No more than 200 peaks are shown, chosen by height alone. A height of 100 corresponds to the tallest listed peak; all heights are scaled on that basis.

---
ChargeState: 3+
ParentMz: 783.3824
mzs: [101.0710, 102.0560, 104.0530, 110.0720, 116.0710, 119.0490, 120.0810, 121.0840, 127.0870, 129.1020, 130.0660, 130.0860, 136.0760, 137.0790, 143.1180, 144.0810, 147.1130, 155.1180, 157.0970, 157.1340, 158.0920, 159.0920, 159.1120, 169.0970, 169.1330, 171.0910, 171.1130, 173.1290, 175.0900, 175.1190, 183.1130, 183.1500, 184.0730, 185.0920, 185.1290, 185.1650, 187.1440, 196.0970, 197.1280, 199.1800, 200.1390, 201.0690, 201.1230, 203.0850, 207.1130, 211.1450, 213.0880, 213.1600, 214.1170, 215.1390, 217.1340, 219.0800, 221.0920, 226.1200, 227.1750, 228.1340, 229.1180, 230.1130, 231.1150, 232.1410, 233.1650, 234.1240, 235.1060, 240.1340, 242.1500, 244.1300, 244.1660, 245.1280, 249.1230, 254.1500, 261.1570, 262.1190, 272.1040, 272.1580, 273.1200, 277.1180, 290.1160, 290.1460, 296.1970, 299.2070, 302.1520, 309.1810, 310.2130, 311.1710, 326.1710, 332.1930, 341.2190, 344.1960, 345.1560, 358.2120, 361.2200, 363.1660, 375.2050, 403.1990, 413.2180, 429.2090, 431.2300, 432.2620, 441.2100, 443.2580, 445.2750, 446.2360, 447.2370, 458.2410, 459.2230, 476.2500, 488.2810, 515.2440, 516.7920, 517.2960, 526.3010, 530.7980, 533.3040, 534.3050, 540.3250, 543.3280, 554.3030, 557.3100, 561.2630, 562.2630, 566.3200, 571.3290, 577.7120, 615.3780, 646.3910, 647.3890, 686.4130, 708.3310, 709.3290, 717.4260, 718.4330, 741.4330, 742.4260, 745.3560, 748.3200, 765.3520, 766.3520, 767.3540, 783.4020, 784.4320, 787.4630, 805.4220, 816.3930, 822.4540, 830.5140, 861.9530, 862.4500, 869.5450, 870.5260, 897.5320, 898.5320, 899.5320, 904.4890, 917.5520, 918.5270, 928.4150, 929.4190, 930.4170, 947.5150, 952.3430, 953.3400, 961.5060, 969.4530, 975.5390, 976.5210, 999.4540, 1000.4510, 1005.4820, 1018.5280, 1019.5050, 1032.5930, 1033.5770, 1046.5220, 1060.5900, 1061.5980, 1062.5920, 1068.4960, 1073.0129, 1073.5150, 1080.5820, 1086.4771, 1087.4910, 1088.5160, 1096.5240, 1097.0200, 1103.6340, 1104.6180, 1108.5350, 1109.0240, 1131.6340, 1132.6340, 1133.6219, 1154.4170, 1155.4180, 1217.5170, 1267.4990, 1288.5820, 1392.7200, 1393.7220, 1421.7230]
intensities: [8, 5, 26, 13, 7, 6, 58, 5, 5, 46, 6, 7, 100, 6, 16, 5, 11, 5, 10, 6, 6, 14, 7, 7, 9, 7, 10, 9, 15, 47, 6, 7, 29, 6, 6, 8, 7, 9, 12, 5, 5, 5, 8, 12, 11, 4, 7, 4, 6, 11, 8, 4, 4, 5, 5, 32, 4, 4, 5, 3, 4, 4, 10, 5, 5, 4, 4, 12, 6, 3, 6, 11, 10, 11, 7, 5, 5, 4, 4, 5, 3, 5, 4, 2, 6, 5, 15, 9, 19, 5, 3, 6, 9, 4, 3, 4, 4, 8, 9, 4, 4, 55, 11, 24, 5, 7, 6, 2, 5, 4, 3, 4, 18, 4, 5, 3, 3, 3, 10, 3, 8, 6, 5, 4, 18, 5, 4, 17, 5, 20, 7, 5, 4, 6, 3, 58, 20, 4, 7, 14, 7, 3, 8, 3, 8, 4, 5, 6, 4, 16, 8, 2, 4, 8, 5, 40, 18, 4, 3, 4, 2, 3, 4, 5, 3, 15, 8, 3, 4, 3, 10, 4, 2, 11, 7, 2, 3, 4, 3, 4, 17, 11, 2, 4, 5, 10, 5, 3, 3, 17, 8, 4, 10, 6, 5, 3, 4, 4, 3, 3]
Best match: GVGIGRPFLYAMSAYGFDGVDR, 90%
Modifications: none
Molecular formula: C107H158N28O30S
Theoretical neutral mass: 2347.1419 Da
Cleavages seen: 15 of 21
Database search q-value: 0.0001
Protein match: L-lactate dehydrogenase (cytochrome) (NCU08272, Q7S8J5)
Location: 412-433
Organism: Neurospora crassa
Observed mass: 2347.125 Da
Residues whose order the peaks leave open: G1-V2, I4-R6, P7-L9, G19-V20
Explained peaks: imm. M 104.0530 | imm. F 120.0810 | imm. F M+1 121.0840 | a2 129.1020 | imm. Y 136.0760 | imm. Y M+1 137.0790 | int(GI-CO) 143.1180 | b2 157.0970 | y1-NH3 158.0920 | int(GI) 171.1130 | int(AM-CO) 175.0900 | y1 175.1190 | int(MS-H2O) 201.0690 | int(AM) 203.0850 | int(YA-CO) 207.1130 | b3 214.1170 | int(PF-CO) 217.1340 | int(MS) 219.0800 | int(YG) 221.0920 | int(GIG) 228.1340 | int(YA) 235.1060 | int(PF) 245.1280 | int(AMS-H2O) 272.1040 | y2-NH3 273.1200 | int(AMS) 290.1160 | y2 290.1460 | int(PFL) 358.2120 | y4-NH3 429.2090 | y4 446.2360 | y4 M+1 447.2370 | b10²⁺ 530.7980 | b6 540.3250 | b11-H2O²⁺ 557.3100 | y5 561.2630 | y5 M+1 562.2630 | b11²⁺ 566.3200 | y6 708.3310 | y6 M+1 709.3290 | y7-NH3 748.3200 | y7 765.3520 | y7 M+1 766.3520 | y7 M+2 767.3540 | b9 897.5320 | b9 M+1 898.5320 | b9 M+2 899.5320 | y8 928.4150 | y8 M+1 929.4190 | y8 M+2 930.4170 | y9 999.4540 | y9 M+1 1000.4510 | a10 1032.5930 | b10 1060.5900 | b10 M+1 1061.5980 | b10 M+2 1062.5920 | y10 1086.4771 | y20²⁺ 1096.5240 | y20²⁺ M+1 1097.0200 | a11 1103.6340 | b11 1131.6340 | b11 M+1 1132.6340 | y11 1217.5170

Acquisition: Species: Neurospora crassa. Experimental condition: strain: FGSC 2489; genotype: wild type; medium: Vogel's salts, pre-grown on 2% sucrose; treatment: glucomannodextrins; dose: 2 mM; time: 2 minute. Protein digestion was performed with trypsin. MS used: Q Exactive.